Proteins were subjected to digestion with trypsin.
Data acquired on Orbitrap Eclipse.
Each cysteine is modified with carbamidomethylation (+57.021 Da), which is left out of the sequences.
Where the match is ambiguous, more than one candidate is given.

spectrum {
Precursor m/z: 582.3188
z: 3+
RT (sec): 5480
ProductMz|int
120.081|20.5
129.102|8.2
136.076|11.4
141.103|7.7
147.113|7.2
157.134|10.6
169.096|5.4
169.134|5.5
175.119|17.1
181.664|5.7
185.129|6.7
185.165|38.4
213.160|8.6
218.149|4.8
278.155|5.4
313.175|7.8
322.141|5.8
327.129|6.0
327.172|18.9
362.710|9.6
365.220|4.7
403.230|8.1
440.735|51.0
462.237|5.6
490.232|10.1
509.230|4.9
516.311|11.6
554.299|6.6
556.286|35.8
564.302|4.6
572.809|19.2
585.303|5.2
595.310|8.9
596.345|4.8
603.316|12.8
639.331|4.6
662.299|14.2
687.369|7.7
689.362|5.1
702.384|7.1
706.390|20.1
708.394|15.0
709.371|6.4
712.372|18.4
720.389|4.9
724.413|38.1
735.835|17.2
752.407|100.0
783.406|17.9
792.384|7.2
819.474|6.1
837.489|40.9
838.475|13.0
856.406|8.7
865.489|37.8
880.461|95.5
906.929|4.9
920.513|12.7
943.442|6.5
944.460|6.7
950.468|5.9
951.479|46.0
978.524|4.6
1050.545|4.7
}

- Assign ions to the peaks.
  y1 +K (147.113); y2 +M (278.155); y4 +YL (554.299); y5++ +A (313.175); y6 +S (712.372); y7 +A (783.406); y8 +P (880.461); y8++ (440.735); b6 (556.286); b7++ +P (327.172); b8 +V (752.407); b9 +I (865.489); y1-H2O (129.102); a8 (724.413); internal PA-CO (141.103); internal PA (169.096); internal VI-CO (185.165); internal VI (213.160); internal SAY (322.141); internal PASAY (490.232); internal PASAYL (603.316); immonium Y (136.076)

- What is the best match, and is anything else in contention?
  DRGIGGPVIPASAYLMK (almost certain, 99%)

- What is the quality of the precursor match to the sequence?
  The error is +0.2 ppm, given a calculated m/z of 582.3187.